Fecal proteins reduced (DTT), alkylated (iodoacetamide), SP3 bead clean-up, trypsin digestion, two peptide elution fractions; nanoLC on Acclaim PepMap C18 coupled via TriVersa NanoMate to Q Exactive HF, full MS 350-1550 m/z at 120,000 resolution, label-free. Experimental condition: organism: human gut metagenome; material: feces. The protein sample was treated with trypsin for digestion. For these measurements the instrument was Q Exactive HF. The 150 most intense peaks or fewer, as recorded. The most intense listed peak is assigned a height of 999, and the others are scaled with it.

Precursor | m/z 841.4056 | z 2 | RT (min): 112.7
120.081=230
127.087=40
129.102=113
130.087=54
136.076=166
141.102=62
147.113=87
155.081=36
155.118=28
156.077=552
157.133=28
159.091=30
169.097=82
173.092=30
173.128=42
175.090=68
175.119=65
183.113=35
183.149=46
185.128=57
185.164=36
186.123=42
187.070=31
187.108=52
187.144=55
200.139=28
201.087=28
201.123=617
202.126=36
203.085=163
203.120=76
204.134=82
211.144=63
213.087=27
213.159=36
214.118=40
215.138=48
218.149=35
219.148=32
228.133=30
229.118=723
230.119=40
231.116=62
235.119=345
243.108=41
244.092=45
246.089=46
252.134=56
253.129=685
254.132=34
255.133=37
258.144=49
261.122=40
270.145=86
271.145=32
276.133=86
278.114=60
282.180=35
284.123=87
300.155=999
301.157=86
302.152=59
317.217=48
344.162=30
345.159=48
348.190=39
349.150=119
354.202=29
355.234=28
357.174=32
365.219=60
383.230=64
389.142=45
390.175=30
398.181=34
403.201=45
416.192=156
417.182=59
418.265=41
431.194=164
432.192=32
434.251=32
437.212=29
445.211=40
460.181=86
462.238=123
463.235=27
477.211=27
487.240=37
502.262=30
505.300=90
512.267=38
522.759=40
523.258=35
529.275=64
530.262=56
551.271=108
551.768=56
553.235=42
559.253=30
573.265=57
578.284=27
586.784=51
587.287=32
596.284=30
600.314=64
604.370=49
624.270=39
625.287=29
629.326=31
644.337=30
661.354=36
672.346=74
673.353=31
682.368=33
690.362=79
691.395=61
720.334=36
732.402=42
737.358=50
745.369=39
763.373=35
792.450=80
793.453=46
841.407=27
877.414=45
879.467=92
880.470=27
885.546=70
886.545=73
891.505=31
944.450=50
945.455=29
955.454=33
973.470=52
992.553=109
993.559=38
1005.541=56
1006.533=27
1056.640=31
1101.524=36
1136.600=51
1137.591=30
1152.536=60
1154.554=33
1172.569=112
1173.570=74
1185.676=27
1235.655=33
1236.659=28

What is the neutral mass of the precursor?
By the relation M = (m/z − 1.00728) × 2, M is 1680.797 Da.

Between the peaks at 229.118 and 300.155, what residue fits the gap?
Subtraction gives 71.037, which matches the residue mass of alanine (A) (71.037).

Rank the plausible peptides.
DIAMVFQNYALYPH
Probability: 99%
Runners-up: none close

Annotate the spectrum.
300.155 b3; 229.118 b2; 253.129 y2; 201.123 a2; 156.077 y1; 235.119 y2-H2O; 120.081 imm. F; 136.076 imm. Y; 431.194 b4; 203.085 int AM; 416.192 y3; 349.150 int NYA; 301.157 b3 isotope; 276.133 int FQ; 203.120 int MV-CO; 175.090 int AM-CO; 529.275 y4; 600.314 y5; 231.116 int MV; 1152.536 y9; 278.114 int NY; 302.152 int AMV; 185.128 int IA; 530.262 b5; 877.414 y7; 403.201 a4; 553.235 int FQNY; 243.108 int QN; 261.122 int YP; 230.119 b2 isotope; 348.190 int YAL; 202.126 a2 isotope; 763.373 y6; 254.132 y2 isotope; 398.181 y3-H2O; 390.175 int FQN; 157.133 int IA-CO; 477.211 int QNYA; 841.407 precursor 2+

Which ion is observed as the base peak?
m/z 300.155 = b3; the first 3 residues (DIA), charge 1+.